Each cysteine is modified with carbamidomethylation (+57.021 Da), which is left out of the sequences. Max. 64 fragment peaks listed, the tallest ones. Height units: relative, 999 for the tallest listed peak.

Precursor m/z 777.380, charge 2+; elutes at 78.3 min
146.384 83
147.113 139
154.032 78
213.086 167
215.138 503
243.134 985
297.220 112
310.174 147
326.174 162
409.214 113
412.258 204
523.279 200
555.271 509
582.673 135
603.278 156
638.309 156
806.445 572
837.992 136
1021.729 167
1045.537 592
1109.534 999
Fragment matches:
- 147.113: y1
- 213.086: int(PD)
- 215.138: a2
- 243.134: b2
- 310.174: y2
- 326.174: b3-H2O
- 523.279: y4
- 555.271: y9 2+
- 1045.537: y9-CH4SO
- 1109.534: y9
Match: IETTPDM(+15.99)VQNVYK (prob. 90%)
Mods: oxidation on M7; Elemental formula: C67H108N16O24S; Explained intensity: 70%; Taxon: Bdellovibrio bacteriovorus; Observed mass: 1552.745 Da; Residues whose order the peaks leave open: I1-E2, P5-Q9, N10-V11

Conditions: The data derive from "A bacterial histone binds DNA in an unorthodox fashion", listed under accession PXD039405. Sample details: organism: Bdellovibrio bacteriovorus; material: cells; extract: whole cell extract; method: Q Exactive, HCD, 120 min gradient. Protease used: trypsin. The peptide ions were fragmented by HCD.